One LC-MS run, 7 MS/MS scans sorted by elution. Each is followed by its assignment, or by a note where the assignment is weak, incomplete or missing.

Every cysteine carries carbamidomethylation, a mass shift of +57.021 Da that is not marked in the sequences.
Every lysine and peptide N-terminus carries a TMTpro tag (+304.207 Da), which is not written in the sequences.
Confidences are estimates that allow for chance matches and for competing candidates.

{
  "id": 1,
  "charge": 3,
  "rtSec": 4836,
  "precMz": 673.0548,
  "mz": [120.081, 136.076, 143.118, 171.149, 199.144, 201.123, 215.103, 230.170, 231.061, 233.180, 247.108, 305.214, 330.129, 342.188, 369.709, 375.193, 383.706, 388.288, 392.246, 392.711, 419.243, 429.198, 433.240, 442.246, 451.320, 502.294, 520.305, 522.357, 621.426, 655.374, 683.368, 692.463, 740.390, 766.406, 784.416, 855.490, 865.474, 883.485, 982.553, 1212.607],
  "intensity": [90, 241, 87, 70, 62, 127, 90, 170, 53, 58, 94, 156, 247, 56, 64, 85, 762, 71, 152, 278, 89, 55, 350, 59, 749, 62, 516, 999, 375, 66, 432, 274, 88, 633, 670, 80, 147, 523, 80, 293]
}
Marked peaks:
y1 +K: 451.320
y2 +A: 522.357
y3 +V: 621.426
y4 +A: 692.463
b1 +S: 392.246
b2 +Q: 520.305
b3 +Y: 683.368
b4 +T: 784.416
b5 +V: 883.485
b6 +V: 982.553
b8 +DD: 1212.607
b2-H2O: 502.294
b4-H2O: 766.406
b5-H2O: 865.474
a3: 655.374
a5: 855.490
internal VV-CO: 171.149
internal VV: 199.144
internal TV: 201.123
internal VD: 215.103
internal DD: 231.061
internal VDD: 330.129
internal VVDD: 429.198
immonium Y: 136.076
tag ion: 305.214
First choice: SQYTVVDDIAVAK, confident
Elemental formula: C78[13C]14H151N17[15N]4O28; Precursor error: +1.8 ppm; Cleavages seen: 11 of 12

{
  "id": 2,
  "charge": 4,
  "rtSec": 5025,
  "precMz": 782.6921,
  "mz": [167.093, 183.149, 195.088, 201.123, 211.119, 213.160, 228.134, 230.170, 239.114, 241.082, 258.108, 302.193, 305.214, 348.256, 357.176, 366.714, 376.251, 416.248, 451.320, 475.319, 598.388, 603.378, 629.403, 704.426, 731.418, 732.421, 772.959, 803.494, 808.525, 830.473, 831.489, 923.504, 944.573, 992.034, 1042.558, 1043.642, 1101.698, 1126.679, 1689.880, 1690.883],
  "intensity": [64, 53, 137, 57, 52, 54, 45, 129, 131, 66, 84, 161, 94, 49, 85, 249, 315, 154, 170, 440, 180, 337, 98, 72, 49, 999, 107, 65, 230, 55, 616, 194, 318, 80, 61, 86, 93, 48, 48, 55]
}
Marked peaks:
y1 +K: 451.320
y2 +F: 598.388
y4 +PI: 808.525
y7 +PPV: 1101.698
y8++ +R: 629.403
y11++ +TAD: 772.959
y12++ +D: 830.473
y14++ +GE: 923.504
y15++ +H: 992.034
y16++ +T: 1042.558
b1 +A: 376.251
b2 +V: 475.319
b3 +Q: 603.378
b4 +E: 732.421
b5 +V: 831.489
b6 +L: 944.573
b7 +V: 1043.642
b8-H2O: 1126.679
a1: 348.256
a4: 704.426
a5: 803.494
internal HG-CO: 167.093
internal HG: 195.088
internal VT: 201.123
internal TH-CO: 211.119
internal VL: 213.160
internal VQ: 228.134
internal TH: 239.114
internal QE: 258.108
internal VQE: 357.176
tag ion: 305.214
First choice: AVQEVLVTHGEDTADRPPVPIFK selected as M+1, confident
Elemental formula: C129[13C]14H230N32[15N]4O41; Cleavages seen: 16 of 22

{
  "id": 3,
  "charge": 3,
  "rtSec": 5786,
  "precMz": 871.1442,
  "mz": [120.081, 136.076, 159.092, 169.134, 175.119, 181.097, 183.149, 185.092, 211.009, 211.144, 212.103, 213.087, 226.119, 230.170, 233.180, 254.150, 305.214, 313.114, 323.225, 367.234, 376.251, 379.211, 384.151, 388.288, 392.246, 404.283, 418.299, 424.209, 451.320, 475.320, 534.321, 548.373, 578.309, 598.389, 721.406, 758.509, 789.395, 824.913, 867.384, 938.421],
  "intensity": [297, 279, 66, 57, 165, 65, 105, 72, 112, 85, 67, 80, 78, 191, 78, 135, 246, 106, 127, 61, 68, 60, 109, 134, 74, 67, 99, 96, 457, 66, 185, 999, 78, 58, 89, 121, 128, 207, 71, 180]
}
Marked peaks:
y1 +K: 451.320
y2 +P: 548.373
y4 +PI: 758.509
b3 +GTD: 578.309
b5 +EC: 867.384
b6 +A: 938.421
tag ion: 305.214
First choice: GTDECAIESIAM(+15.99)AAIPIPK, likely

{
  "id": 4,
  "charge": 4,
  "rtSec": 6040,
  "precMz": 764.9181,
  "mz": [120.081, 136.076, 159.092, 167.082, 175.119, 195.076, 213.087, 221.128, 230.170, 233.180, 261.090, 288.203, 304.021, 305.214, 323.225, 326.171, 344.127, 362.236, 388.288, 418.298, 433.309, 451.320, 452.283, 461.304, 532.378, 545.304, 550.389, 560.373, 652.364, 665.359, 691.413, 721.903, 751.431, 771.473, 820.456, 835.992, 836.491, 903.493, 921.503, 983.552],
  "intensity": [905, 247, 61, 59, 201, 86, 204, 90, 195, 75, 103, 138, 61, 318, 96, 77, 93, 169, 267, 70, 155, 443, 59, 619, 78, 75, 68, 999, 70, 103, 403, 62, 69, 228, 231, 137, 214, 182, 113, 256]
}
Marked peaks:
y1 +R: 175.119
y2 +L: 288.203
y4 +QE: 545.304
y6 +LI: 771.473
y8 +PD: 983.552
y12++: 835.992
b1 +G: 362.236
b2 +V: 461.304
b3 +V: 560.373
b4 +M: 691.413
b5 +E: 820.456
b6 +T: 921.503
b6-H2O: 903.493
a2: 433.309
a3: 532.378
internal PD: 213.087
internal ME: 261.090
internal PDL: 326.171
immonium F: 120.081
tag ion: 305.214
y12++ M+1: 836.491
First choice: GVVMETFGSGN(+0.98)GPTKPDLIQELR selected as M+2, probable
Elemental formula: C122[13C]14H222N30[15N]4O42S; Cleavages seen: 12 of 22; Protein's organism: Rattus norvegicus

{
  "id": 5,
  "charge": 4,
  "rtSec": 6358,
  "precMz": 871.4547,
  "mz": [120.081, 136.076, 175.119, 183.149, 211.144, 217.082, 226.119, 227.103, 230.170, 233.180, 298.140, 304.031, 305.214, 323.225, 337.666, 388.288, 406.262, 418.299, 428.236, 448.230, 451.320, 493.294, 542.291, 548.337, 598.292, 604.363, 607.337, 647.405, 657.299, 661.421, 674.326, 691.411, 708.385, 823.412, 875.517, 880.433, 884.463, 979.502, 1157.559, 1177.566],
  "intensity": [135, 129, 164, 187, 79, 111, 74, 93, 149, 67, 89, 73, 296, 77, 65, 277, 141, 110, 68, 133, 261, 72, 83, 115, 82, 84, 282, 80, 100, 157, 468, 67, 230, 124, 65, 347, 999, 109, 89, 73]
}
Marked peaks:
y1 +R: 175.119
y3 +SW: 448.230
y5 +PE: 674.326
y5++: 337.666
y7 +PI: 884.463
y10 +SAD: 1157.559
b1 +T: 406.262
b2 +S: 493.294
b3 +N: 607.337
b4 +T: 708.385
b5 +N(+0.98): 823.412
b6 +G: 880.433
b7 +V: 979.502
y5-NH3: 657.299
b9-H2O: 1177.566
internal PI-CO: 183.149
internal PI: 211.144
internal TN(+0.98): 217.082
internal PE: 227.103
internal DK: 548.337
internal DKV: 647.405
internal LDK: 661.421
tag ion: 305.214
First choice: TSNTN(+0.98)GVDTVLDKVDGVSADPIPESWR selected as M+1, probable
Elemental formula: C138[13C]14H243N35[15N]4O53; Cleavages seen: 12 of 26; Protein's organism: Rattus norvegicus

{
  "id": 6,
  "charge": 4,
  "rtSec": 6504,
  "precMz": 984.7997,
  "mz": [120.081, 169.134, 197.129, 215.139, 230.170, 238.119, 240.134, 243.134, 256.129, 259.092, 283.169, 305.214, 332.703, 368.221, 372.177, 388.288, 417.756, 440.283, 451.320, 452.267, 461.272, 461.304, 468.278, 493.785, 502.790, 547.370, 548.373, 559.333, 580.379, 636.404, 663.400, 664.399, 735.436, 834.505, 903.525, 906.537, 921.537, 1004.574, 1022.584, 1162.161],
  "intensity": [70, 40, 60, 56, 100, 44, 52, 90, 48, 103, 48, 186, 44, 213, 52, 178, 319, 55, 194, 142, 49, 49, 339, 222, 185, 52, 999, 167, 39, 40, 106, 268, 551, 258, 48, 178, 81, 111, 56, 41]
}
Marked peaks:
y1 +K: 451.320
y2 +P: 548.373
y3 +D: 663.400
y17++: 1162.161
b1 +Y: 468.278
b3 +PV: 664.399
b4 +A: 735.436
b5 +V: 834.505
b6 +S: 921.537
b7 +T: 1022.584
b6-H2O: 903.525
b7-H2O: 1004.574
a1: 440.283
a3: 636.404
internal PV-CO: 169.134
internal PV: 197.129
internal TL: 215.139
internal PGT-H2O: 238.119
internal LE: 243.134
internal PGT: 256.129
internal EE: 259.092
internal LEE: 372.177
internal FK: 580.379
internal PGTAFK: 906.537
immonium F: 120.081
tag ion: 305.214
First choice: YPVAVSTLEEM(+15.99)APGTAFKPVIGDSSVDPK selected as M+2, probable
Elemental formula: C159[13C]21H288N34[15N]6O54S; Cleavages seen: 10 of 28; Protein's organism: Rattus norvegicus

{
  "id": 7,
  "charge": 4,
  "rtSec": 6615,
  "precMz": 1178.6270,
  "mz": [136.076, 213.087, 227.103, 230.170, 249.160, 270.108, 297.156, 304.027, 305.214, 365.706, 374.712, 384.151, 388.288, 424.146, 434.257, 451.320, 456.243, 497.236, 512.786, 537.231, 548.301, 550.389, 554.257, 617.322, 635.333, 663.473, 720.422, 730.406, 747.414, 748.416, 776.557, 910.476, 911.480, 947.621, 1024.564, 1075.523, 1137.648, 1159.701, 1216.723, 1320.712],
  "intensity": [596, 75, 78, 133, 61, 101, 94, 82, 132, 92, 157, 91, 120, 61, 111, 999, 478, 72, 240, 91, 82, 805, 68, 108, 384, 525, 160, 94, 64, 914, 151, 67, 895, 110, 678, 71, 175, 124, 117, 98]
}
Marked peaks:
y1 +K: 451.320
y2 +V: 550.389
y3 +L: 663.473
y4 +L: 776.557
y6 +GN: 947.621
y8 +PD: 1159.701
y9 +G: 1216.723
b1 +E: 434.257
b2 +N: 548.301
b3 +S: 635.333
b4 +I: 748.416
b5 +Y: 911.480
b6 +L: 1024.564
b7 +I: 1137.648
b3-H2O: 617.322
b4-H2O: 730.406
b10-H2O: 1320.712
a4: 720.422
internal PD: 213.087
internal PE: 227.103
internal GPD: 270.108
internal PDGN: 384.151
internal PDGNL: 497.236
immonium Y: 136.076
tag ion: 305.214
First choice: ENSIYLIGGSIPEEDDGKLYNTCAVFGPDGNLLVK selected as M+1, probable
Elemental formula: C192[13C]21H336N44[15N]6O66S; Cleavages seen: 14 of 34; Protein's organism: Rattus norvegicus

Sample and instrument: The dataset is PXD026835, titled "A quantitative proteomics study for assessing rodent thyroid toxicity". Taxonomy: Rattus norvegicus. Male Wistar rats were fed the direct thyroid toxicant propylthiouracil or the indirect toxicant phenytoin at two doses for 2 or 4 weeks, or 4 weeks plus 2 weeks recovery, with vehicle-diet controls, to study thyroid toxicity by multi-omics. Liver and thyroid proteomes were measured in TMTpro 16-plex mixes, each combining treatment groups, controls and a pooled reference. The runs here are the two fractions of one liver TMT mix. Experimental condition: strain: Wistar (RjHan:WI), male; material: liver; fraction: 2. Protease used: trypsin. Note that the data were acquired on Q Exactive HF with HCD fragmentation.